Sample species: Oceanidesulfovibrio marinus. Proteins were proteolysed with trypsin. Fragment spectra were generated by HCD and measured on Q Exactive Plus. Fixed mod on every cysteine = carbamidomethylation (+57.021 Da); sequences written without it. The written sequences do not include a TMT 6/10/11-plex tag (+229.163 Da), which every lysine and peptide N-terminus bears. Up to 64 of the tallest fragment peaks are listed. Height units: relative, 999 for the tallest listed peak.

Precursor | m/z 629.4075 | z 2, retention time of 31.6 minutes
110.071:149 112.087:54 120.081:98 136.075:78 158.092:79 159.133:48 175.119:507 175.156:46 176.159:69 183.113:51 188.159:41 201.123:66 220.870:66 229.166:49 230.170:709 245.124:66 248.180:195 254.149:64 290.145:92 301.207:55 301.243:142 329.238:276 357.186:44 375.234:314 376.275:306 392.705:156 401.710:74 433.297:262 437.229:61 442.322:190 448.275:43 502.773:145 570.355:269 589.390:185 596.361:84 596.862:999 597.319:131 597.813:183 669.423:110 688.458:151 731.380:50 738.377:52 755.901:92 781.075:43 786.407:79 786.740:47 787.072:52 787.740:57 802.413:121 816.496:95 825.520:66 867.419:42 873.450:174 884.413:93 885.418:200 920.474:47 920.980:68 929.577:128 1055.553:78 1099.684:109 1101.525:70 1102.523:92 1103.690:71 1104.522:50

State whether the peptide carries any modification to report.
The answer is no.

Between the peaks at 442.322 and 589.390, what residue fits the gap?
A gap of 147.068 fits phenylalanine (F), residue mass 147.068.

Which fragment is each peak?
376.275 [y_1] | 433.297 [y_2] | 570.355 [y_3] | 669.423 [y_4] | 816.496 [y_5] | 929.577 [y_6] | 329.238 [b_1] | 442.322 [b_2] | 589.390 [b_3] | 688.458 [b_4] | 825.520 [b_5] | 301.243 [a_1] | 110.071 [immonium H] | 120.081 [immonium F] | 230.170 [tag ion]

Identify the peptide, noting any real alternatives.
{"VLFVHGK": 0.99}
Another precursor seems to contribute: YEFTDLSR/2 at m/z 630.33, with 175.119 [y_1] | 375.234 [y_3] | 738.377 [y_6] | 867.419 [y_7] | 885.418 [b_5]